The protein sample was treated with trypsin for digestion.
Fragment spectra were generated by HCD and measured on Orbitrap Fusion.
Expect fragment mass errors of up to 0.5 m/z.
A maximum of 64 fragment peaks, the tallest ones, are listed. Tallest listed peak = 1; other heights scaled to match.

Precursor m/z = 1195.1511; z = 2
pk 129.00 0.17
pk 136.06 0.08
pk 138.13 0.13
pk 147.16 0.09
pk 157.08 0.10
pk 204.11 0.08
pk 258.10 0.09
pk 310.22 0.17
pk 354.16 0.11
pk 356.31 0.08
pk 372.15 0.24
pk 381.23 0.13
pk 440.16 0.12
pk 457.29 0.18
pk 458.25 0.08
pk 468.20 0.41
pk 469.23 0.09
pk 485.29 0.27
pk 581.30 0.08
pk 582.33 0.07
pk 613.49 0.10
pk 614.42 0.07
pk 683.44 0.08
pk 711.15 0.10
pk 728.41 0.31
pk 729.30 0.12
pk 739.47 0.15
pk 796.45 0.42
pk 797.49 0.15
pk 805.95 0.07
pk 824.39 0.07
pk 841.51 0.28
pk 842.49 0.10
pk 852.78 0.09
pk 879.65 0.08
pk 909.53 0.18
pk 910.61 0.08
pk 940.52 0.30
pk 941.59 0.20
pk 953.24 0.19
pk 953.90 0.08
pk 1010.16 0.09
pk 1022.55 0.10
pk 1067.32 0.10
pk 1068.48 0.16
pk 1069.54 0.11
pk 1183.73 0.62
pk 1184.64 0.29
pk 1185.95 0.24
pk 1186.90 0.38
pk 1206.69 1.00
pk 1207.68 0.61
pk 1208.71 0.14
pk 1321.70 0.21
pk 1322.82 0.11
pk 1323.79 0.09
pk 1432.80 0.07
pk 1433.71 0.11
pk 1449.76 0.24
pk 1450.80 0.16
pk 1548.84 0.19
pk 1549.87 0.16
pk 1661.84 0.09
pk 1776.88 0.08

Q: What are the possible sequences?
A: SGINLKDLVQDPSLLGGTISAYK (confident)

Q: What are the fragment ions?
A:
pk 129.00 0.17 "unassigned"
pk 136.06 0.08 "immonium Y"
pk 138.13 0.13 "unassigned"
pk 147.16 0.09 "y1"
pk 157.08 0.10 "unassigned"
pk 204.11 0.08 "unassigned"
pk 258.10 0.09 "b3"
pk 310.22 0.17 "y2"
pk 354.16 0.11 "b4-H2O"
pk 356.31 0.08 "unassigned"
pk 372.15 0.24 "b4"
pk 381.23 0.13 "y3"
pk 440.16 0.12 "unassigned"
pk 457.29 0.18 "a5"
pk 458.25 0.08 "unassigned"
pk 468.20 0.41 "y4"
pk 469.23 0.09 "y4 isotope"
pk 485.29 0.27 "b5"
pk 581.30 0.08 "y5"
pk 582.33 0.07 "unassigned"
pk 613.49 0.10 "b6"
pk 614.42 0.07 "unassigned"
pk 683.44 0.08 "unassigned"
pk 711.15 0.10 "unassigned"
pk 728.41 0.31 "b7"
pk 729.30 0.12 "b7 isotope"
pk 739.47 0.15 "y7"
pk 796.45 0.42 "y8"
pk 797.49 0.15 "y8 isotope"
pk 805.95 0.07 "unassigned"
pk 824.39 0.07 "b8-NH3"
pk 841.51 0.28 "b8"
pk 842.49 0.10 "b8 isotope"
pk 852.78 0.09 "unassigned"
pk 879.65 0.08 "unassigned"
pk 909.53 0.18 "y9"
pk 910.61 0.08 "y9 isotope"
pk 940.52 0.30 "b9"
pk 941.59 0.20 "b9 isotope"
pk 953.24 0.19 "y18++"
pk 953.90 0.08 "unassigned"
pk 1010.16 0.09 "unassigned"
pk 1022.55 0.10 "y10"
pk 1067.32 0.10 "unassigned"
pk 1068.48 0.16 "b10"
pk 1069.54 0.11 "b10 isotope"
pk 1183.73 0.62 "b11"
pk 1184.64 0.29 "b11 isotope"
pk 1185.95 0.24 "unassigned"
pk 1186.90 0.38 "unassigned"
pk 1206.69 1.00 "y12"
pk 1207.68 0.61 "y12 isotope"
pk 1208.71 0.14 "unassigned"
pk 1321.70 0.21 "y13"
pk 1322.82 0.11 "y13 isotope"
pk 1323.79 0.09 "unassigned"
pk 1432.80 0.07 "y14-NH3"
pk 1433.71 0.11 "unassigned"
pk 1449.76 0.24 "y14"
pk 1450.80 0.16 "y14 isotope"
pk 1548.84 0.19 "y15"
pk 1549.87 0.16 "y15 isotope"
pk 1661.84 0.09 "y16"
pk 1776.88 0.08 "y17"

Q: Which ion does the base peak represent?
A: m/z 1206.69 is assigned as y12, that is, the last 12 residues (PSLLGGTISAYK), charge 1+.

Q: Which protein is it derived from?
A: Gephyrin (Gphn, Q8BUV3), residues 35 to 57.

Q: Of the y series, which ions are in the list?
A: y1, y2, y3, y4, y5, y7, y8, y9, y10, y12, y13, y14, y15, y16, y17 and y18.

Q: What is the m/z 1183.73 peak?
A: The peak at m/z 1183.73 comes from b11, that is, the first 11 residues (SGINLKDLVQD), charge 1+.